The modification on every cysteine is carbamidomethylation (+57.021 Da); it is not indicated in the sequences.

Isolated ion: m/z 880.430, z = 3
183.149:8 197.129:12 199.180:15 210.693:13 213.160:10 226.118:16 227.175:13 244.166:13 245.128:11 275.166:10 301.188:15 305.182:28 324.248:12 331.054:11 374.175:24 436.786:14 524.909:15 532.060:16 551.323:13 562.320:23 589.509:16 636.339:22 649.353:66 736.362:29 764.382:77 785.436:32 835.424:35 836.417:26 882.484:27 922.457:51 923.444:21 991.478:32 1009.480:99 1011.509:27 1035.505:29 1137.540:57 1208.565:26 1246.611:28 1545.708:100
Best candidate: LLAETGSLPFEESGAGASSAN(+0.98)SGSIGTK
ID confidence: good
Modifications: deamidation on N21
Elemental formula: C111H179N29O45
Calculated monoisotopic mass: 2638.2610 Da
Cleavages seen: 12 of 27
Source protein: TATA-binding protein-associated factor (TAF14, A0A1D8PH31)
Observed mass: 2638.268 Da
What each peak is:
* 199.180 = a2
* 227.175 = b2
* 245.128 = PF internal
* 305.182 = y3
* 374.175 = y8-NH3 2+
* 562.320 = y6
* 649.353 = y7
* 764.382 = y8
* 785.436 = b8
* 835.424 = y9
* 882.484 = b9
* 922.457 = y10
* 991.478 = y11-H2O
* 1009.480 = y11
* 1137.540 = y13
* 1208.565 = y14

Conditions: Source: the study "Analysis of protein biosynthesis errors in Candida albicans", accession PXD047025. Species: Candida albicans. Conditions of this sample: strain: T0; genotype: wild type; material: cells; medium: YPD; time: exponential phase (OD 1.0-1.5). Proteolytic enzyme: trypsin. MS instrument: Q Exactive.